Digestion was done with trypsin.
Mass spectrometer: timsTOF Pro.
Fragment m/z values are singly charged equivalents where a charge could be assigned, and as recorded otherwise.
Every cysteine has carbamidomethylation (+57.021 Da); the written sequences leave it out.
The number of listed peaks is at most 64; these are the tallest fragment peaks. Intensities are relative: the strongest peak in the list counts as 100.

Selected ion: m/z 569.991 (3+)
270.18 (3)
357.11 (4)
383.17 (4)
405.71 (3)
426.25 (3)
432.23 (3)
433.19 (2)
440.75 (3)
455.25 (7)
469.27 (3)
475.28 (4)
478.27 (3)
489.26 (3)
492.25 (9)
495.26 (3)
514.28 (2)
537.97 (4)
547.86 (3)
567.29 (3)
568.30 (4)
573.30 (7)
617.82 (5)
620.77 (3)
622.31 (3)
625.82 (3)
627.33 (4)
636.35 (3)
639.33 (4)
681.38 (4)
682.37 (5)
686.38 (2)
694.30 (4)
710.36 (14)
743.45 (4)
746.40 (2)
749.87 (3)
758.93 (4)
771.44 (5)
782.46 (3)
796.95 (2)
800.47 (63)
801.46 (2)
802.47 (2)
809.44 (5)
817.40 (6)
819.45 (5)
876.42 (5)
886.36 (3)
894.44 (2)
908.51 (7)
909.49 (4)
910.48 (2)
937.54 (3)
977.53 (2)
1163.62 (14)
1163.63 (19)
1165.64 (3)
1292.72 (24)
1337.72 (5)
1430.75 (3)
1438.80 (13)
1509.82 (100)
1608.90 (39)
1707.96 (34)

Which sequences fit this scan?
VVAFKPEHPGLWSIK, probability 99%

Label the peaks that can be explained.
800.47 (y7); 937.54 (y8); 469.27 (y8(2+)); 1163.62 (y10); 1438.80 (y12); 1509.82 (y13); 1608.90 (y14); 270.18 (b3); 771.44 (b7); 908.51 (b8); 681.38 (b12(2+)); 686.38 (y6-NH3); 782.46 (y7-H2O); 573.30 (y10-H2O(2+)); 746.40 (y13-H2O(2+)); 1430.75 (b13-H2O); 743.45 (a7); 1707.96 (precursor)